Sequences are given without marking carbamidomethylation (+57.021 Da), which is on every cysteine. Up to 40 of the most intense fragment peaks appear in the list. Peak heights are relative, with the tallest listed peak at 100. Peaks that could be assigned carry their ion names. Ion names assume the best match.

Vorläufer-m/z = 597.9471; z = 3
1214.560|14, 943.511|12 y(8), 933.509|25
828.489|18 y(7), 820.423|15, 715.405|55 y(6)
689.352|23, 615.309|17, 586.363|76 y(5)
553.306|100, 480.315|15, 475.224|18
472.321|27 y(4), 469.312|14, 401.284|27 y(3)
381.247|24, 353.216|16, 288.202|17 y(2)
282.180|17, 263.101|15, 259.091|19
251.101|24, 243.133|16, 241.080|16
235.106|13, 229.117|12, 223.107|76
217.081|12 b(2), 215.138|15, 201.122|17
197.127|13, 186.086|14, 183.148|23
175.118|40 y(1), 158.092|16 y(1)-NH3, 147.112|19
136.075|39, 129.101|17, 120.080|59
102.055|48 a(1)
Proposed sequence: ESEEEASSDLENALIR
How sure: confident
Mods: none
Calculated monoisotopic mass: 1790.8170 Da
Precursor error: +1.4 ppm
Bond coverage: 9 of 15
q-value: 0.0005
Protein: Rootletin-like isoform X1 (LOC116290534, A0A6P8HCS5)

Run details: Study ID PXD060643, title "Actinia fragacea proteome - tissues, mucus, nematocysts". Taxon: Actinia fragacea. Sample conditions: extract: SDT buffer protein extract, trypsin digest. The proteins underwent trypsin digestion. MS instrument: Q Exactive HF.